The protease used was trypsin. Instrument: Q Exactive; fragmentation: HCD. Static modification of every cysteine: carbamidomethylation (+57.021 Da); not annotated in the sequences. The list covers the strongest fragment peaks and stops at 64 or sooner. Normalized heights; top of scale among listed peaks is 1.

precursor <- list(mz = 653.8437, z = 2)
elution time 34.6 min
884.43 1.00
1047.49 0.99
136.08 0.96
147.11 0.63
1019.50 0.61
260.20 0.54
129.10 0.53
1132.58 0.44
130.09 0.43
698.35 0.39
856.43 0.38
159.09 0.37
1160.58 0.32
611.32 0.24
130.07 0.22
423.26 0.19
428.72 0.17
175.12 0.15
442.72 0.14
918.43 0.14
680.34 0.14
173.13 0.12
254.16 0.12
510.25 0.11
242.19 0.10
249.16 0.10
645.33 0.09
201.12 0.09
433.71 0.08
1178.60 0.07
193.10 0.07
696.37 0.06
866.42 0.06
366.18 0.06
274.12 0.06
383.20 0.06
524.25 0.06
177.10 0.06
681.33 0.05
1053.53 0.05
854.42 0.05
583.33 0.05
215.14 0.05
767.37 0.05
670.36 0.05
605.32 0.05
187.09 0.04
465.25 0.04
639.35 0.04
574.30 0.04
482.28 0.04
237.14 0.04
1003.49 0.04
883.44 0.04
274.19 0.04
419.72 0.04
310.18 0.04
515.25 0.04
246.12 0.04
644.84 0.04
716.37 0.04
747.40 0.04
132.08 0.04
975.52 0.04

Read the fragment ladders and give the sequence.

The neutral mass is 1305.673 Da for the 2+ precursor at m/z 653.8437.

y series | from C-terminus | start H2O + H+ (19.018):
y1 147.11: +128.09 = K
y2 260.20: +113.09 = L/I
y3 423.26: +163.06 = Y
y5 696.37: +273.11 = possibly C(+57.02) + L/I, or S + W
y ion 1053.53: +357.16 = an unresolved gap
Going from the last y ion to the whole peptide (MH+): 253.15 = possibly P + R

Reading from the N-terminal end, the b series starts at a proton (1.007):
b2 254.16: +253.15 = possibly P + R
b3 383.20: +129.04 = E
b4 482.28: +99.08 = V
b5 611.32: +129.04 = E
b6 698.35: +87.03 = S
b7 884.43: +186.08 = W
b8 1047.49: +163.06 = Y
b9 1160.58: +113.09 = L/I
Interval from the last b ion to the full peptide (MH+ less H2O): 128.09 = K

Putting the steps together: [gap 253.15]EVESWYLK. This is not a full sequence. L is written for L/I.

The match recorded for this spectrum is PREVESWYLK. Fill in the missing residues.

The gap of 253.15 is PR, calculated 253.154.
Whole peptide: calculated 1305.672 Da, measured 1305.673.

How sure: 99%
Labelled peaks: y1-H2O (129.10), y1-NH3 (130.09), imm Y (136.08), y1 (147.11), imm W (159.09), b2-NH3 (237.14), y2-H2O (242.19), int. SW-CO (246.12), b2 (254.16), y2 (260.20), int. SW (274.12), b3-NH3 (366.18), b3 (383.20), y3 (423.26), b7-H2O^2 (433.71), b7^2 (442.72), b4-NH3 (465.25), b4 (482.28), b8-H2O^2 (515.25), b8^2 (524.25), a5 (583.33), y9^2 (605.32), b5 (611.32), p-H2O^2 (644.84), p-NH3^2 (645.33), a6 (670.36), b6-H2O (680.34), y5 (696.37), b6 (698.35), a7 (856.43), b7-H2O (866.42), b7 (884.43), a8 (1019.50), b8 (1047.49), y8 (1053.53), a9 (1132.58), b9 (1160.58)